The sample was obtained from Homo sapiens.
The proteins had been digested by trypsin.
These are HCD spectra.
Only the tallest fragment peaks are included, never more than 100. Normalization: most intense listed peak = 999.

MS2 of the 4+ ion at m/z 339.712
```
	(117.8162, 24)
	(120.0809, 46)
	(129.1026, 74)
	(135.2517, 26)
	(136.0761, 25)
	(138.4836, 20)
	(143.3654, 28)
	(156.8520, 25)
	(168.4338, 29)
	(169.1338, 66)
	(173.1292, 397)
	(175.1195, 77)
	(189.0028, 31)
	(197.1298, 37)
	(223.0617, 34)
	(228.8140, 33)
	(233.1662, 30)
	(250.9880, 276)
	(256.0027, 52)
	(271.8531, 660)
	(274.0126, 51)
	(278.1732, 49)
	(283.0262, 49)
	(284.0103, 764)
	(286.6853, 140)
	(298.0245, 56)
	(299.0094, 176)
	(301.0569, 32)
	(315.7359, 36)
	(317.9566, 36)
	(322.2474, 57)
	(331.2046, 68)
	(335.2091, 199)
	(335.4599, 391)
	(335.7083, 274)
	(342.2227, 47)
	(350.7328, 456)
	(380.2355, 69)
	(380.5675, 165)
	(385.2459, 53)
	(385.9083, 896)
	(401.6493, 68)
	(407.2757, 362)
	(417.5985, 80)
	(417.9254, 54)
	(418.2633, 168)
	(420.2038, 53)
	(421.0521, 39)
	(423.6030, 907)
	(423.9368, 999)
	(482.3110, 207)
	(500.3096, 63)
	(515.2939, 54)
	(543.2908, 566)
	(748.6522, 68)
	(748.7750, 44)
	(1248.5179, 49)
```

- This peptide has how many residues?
  It contains 11 residues.

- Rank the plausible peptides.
  - SLRGELKQRLR, 99%

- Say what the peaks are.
  173.1292 a_2, 175.1195 y_1, 271.8531 y_6^3, 278.1732 y_4-NH3^2, 286.6853 y_4^2, 317.9566 y_10^4, 335.2091 precursor-H2O^4, 342.2227 y_5-NH3^2, 350.7328 y_5^2, 385.9083 y_9^3, 407.2757 y_6^2, 423.6030 y_10^3, 423.9368 y_10^3 M+1, 500.3096 y_8^2, 515.2939 a_5, 543.2908 b_5